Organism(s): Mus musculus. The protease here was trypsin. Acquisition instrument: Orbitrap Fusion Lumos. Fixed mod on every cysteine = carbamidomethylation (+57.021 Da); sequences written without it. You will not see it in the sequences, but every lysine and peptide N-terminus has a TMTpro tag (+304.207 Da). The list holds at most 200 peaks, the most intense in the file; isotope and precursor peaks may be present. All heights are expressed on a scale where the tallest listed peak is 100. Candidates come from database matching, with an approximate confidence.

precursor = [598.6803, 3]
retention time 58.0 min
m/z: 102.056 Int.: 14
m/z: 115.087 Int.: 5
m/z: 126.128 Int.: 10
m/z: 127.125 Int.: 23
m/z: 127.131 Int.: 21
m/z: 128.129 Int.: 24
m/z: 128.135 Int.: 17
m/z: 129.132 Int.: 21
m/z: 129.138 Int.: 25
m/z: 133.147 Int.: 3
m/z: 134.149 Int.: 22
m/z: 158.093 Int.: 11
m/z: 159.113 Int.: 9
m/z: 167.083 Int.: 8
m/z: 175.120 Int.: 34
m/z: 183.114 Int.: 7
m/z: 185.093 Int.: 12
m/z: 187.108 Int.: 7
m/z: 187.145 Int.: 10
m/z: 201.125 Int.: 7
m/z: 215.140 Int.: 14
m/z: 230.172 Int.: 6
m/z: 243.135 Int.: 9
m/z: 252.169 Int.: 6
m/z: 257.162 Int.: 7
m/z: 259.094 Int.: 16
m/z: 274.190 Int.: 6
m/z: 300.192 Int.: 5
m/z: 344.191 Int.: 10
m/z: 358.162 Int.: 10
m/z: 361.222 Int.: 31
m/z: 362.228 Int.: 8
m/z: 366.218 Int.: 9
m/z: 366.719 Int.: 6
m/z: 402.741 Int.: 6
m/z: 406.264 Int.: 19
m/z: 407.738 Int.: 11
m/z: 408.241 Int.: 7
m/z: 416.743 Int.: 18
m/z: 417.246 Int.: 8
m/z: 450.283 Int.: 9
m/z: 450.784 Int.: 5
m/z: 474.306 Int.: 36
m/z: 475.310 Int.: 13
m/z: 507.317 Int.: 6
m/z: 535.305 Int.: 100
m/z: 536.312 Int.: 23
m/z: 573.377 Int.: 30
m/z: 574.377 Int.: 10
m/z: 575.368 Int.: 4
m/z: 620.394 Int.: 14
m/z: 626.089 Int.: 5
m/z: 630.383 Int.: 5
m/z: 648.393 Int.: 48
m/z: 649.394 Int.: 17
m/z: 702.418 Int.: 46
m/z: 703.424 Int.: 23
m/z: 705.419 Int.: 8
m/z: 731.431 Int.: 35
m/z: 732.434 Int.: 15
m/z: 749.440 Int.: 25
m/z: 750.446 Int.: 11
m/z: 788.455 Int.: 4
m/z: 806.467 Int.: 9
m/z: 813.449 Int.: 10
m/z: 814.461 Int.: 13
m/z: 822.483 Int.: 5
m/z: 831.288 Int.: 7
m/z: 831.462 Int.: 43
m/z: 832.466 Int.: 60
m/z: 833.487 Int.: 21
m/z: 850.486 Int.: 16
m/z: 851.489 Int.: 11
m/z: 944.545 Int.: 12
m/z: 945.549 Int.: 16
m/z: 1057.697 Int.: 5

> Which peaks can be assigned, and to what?
y1+ +R 175.120, y2+ +V 274.190, y3+ +S 361.222, y4+ +L 474.306, y5+ +V 573.377, y6+ +E 702.418, y7+ +E 831.462, y8+ +L 944.545, b1+ +T 406.264, b2+ +E 535.305, b3+ +L 648.393, b4+ +T 749.440, b5+ +T 850.486, y1-NH3+ 158.093, y2-NH3+ 257.162, y3-NH3+ 344.191, y7-H2O+ 813.449, b3-H2O+ 630.383, b4-H2O+ 731.431, a2+ 507.317, a3+ 620.394, SV-CO internal 159.113, LS-H2O internal 183.114, SV internal 187.108, LT-CO internal 187.145, LS internal 201.125, LT internal 215.140, EL internal 243.135, EE internal 259.094, VLS internal 300.192, EEV internal 358.162, imm(E) 102.056, tag reporter 126.128, tag reporter 127.125, tag reporter 127.131, tag reporter 128.129, tag reporter 128.135, tag reporter 129.132, tag reporter 129.138, tag reporter 133.147, tag reporter 134.149, y3+ M+1 362.228, y4+ M+1 475.310, b2+ M+1 536.312, y5+ M+1 574.377, b3+ M+1 649.394, y6+ M+1 703.424, b4-H2O+ M+1 732.434, b4+ M+1 750.446, b5+ M+1 851.489

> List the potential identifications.
TELTTLEEVLSVR
Match probability: 99%
Could also be: -

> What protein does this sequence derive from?
Protein tweety homolog 1 (Ttyh1, Q9D3A9), residues 153 to 165.

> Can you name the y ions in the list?
y1, y2, y3, y4, y5, y6, y7 and y8.